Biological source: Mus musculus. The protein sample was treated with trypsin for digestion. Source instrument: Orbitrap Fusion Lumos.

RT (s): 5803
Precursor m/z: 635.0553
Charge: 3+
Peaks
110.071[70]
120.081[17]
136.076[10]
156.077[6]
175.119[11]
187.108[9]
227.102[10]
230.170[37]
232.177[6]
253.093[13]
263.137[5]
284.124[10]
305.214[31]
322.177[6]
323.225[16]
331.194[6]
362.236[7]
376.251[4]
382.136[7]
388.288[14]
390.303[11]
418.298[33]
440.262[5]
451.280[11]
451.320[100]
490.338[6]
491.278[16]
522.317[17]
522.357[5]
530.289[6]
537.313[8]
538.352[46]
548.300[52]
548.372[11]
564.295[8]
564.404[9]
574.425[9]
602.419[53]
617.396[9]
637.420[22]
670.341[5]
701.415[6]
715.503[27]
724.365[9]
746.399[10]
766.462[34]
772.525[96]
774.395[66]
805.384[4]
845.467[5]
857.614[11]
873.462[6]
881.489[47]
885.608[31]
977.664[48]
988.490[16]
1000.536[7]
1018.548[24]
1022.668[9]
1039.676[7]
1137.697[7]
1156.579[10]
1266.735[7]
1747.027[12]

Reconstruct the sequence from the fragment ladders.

Precursor at m/z 635.0553 and 3+, hence neutral mass 1902.144 Da.

For the y series, read from the C-terminus and start from water plus a proton (19.018):
y1 451.320: +432.302 = K(+304.21)
y2 538.352: +87.032 = S
y3 637.420: +99.068 = V
y4 766.462: +129.042 = E
y5 881.489: +115.027 = perhaps D
y6 1018.548: +137.059 = H
Going from the last y ion to the whole peptide (MH+): 884.60 = a stretch that the mass alone does not identify

From the N-terminus, the b series, with one proton (1.007) as its origin:
b1 418.298: +417.291 = L/I with the terminal +304.21
b3 602.419: +184.121 = a gap that could be A + L/I
b4 715.503: +113.084 = L/I
b5 772.525: +57.022 = G
b6 885.608: +113.083 = L/I
b7 1022.668: +137.060 = H
b8 1137.697: +115.029 = perhaps D
b9 1266.735: +129.038 = E
What is left from the last b ion to MH+ less water: 618.41 = a stretch that the mass alone does not identify

Sequence with mass gaps: [TMTpro]-L[gap 184.121]LGLH[gap 115.029]EVSK[TMTpro]. I and L are not distinguished.

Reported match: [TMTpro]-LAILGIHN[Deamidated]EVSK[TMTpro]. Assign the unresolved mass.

The gap of 184.121 is AI, calculated 184.121.
The gap of 115.029 is N[Deamidated], calculated 115.027.
The whole peptide comes to 1902.144 Da, against 1902.144 measured.

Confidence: near certain, 99%
Peaks accounted for:
| m/z | ion |
|---|---|
| 451.320 | y1 |
| 538.352 | y2 |
| 637.420 | y3 |
| 766.462 | y4 |
| 881.489 | y5 |
| 1018.548 | y6 |
| 418.298 | b1 |
| 602.419 | b3 |
| 715.503 | b4 |
| 772.525 | b5 |
| 885.608 | b6 |
| 1022.668 | b7 |
| 1137.697 | b8 |
| 1266.735 | b9 |
| 1000.536 | y6-H2O |
| 390.303 | a1 |
| 574.425 | a3 |
| 857.614 | a6 |
| 187.108 | internal-VS |
| 253.093 | internal-HN[Deamidated] |
| 382.136 | internal-HN[Deamidated]E |
| 110.071 | immonium H |
| 305.214 | whole tag |